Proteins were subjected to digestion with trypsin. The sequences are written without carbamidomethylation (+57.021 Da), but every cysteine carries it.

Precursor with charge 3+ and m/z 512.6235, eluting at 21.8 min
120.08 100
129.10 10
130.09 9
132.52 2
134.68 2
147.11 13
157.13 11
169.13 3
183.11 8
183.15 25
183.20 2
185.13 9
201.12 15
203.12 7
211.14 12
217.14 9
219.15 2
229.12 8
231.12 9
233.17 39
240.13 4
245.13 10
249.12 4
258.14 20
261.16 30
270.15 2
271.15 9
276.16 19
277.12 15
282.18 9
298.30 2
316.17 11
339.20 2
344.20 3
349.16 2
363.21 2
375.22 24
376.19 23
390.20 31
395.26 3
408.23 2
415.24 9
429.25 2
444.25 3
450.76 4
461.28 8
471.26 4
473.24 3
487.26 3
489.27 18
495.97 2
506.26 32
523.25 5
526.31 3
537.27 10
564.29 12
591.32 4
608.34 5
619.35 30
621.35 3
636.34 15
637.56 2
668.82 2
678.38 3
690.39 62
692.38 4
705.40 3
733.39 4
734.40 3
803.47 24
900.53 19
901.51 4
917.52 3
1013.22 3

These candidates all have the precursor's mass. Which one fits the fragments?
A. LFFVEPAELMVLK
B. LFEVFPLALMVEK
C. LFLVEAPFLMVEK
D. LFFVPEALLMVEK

(B)
Matched b and y ion counts: 8 for A, 15 for B, 7 for C and 10 for D.

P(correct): 99%
Fragment matches: y1 = 147.11, y2 = 276.16, y3 = 375.22, y4 = 506.26, y5 = 619.35, y6 = 690.39, y7 = 803.47, y8 = 900.53, y8++ = 450.76, b2 = 261.16, b3 = 390.20, b4 = 489.27, b5 = 636.34, b6 = 733.39, b8 = 917.52, y1-H2O = 129.10, y1-NH3 = 130.09, y2-H2O = 258.14, b4-H2O = 471.26, a2 = 233.17, a4 = 461.28, a5 = 608.34, a6 = 705.40, int(LA-CO) = 157.13, int(PL-CO) = 183.15, int(LA) = 185.13, int(EV-CO) = 201.12, int(MV-CO) = 203.12, int(PL) = 211.14, int(LM-CO) = 217.14, int(EV) = 229.12, int(MV) = 231.12, int(LM) = 245.13, int(FE-CO) = 249.12, int(FE) = 277.12, int(PLA) = 282.18, int(ALM) = 316.17, int(LMV) = 344.20, int(FEV) = 376.19, int(PLAL) = 395.26, int(ALMV) = 415.24, int(FPLA) = 429.25, int(EVFP) = 473.24, int(FEVF) = 523.25, int(PLALM) = 526.31, immonium F = 120.08